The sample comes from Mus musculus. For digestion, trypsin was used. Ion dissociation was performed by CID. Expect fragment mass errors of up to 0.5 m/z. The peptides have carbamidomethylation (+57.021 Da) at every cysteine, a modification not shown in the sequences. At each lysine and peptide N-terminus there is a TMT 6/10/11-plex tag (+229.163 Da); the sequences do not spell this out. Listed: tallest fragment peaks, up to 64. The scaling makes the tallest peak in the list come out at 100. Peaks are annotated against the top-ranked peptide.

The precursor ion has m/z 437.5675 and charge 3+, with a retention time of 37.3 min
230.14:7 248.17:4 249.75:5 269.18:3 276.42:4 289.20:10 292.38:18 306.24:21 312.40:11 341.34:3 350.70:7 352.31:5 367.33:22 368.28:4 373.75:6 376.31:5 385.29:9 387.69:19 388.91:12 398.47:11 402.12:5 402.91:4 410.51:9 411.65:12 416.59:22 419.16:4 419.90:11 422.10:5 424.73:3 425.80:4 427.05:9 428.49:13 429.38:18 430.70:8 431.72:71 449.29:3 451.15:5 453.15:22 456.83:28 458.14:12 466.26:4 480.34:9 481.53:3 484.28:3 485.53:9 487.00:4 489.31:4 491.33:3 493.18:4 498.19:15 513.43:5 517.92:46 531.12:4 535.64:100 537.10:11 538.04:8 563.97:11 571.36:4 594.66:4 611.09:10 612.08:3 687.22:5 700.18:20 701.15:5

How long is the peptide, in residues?
Residues: 9.

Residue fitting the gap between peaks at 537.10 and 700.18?
The separation is 163.08, consistent with tyrosine (Y) at residue mass 163.06.

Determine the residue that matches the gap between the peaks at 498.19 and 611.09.
Gap: 112.90 | Match: leucine or isoleucine (L/I) | Residue mass: 113.08

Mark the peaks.
269.18  y5++
289.20  y3
306.24  b3++
350.70  y6++
387.69  b4++
431.72  parent-H2O+++
498.19  b2
537.10  y5
611.09  b3
612.08  b3 13C
700.18  y6
701.15  y6 13C

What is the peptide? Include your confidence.
HMIYTFGGR
P(correct): 95%

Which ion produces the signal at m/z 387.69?
The identity of the m/z 387.69 peak is b4++: the first 4 residues (HMIY), charge 2+.

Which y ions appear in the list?
y3, y5 and y6.